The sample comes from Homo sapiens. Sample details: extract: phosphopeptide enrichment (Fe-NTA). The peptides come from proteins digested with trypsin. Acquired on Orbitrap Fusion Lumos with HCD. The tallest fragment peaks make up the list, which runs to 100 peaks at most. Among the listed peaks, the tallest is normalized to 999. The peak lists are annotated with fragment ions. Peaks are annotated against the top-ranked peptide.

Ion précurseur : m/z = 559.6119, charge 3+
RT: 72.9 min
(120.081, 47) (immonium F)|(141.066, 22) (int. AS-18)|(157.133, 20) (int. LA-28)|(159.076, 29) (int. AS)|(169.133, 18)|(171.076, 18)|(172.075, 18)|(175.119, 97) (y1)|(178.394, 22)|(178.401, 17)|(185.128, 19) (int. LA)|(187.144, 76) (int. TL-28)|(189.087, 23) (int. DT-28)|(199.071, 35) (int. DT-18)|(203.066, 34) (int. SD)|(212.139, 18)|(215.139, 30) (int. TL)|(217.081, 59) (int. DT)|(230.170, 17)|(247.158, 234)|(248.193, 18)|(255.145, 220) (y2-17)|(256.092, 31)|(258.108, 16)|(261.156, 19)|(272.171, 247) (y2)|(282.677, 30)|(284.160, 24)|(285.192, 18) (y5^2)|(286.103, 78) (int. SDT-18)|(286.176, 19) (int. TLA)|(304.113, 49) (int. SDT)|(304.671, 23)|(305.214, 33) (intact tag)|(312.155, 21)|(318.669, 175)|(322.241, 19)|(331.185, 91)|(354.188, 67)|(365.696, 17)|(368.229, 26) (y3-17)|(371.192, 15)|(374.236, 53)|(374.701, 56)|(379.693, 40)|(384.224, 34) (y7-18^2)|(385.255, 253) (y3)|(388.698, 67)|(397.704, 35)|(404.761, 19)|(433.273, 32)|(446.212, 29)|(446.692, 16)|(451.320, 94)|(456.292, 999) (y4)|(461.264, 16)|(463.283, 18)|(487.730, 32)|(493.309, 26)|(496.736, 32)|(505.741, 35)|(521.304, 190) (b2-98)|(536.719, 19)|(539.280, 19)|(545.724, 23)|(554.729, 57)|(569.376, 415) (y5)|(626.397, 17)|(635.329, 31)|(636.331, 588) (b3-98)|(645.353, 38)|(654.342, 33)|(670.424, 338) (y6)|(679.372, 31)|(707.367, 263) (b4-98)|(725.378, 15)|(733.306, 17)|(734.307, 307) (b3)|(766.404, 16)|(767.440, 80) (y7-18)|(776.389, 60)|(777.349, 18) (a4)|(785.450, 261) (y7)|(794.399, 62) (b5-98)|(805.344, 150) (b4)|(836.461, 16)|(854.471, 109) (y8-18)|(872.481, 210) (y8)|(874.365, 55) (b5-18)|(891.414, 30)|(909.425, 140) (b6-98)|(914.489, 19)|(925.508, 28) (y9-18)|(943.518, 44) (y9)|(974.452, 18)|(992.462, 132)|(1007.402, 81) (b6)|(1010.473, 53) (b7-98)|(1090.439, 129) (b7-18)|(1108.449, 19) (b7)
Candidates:
* [TMTpro]-S[Phospho]FDASDTLALPR (0.99)
Formula: C64[13C]7H115N16[15N]2O26P
Monoisotopic mass: 1675.8143 Da
Mass error: -0.3 ppm
Bonds covered: 9 of 11
From protein: Migration and invasion-inhibitory protein (MIIP, Q5JXC2)
Organism: Homo sapiens
Precursor neutral mass: 1675.814 Da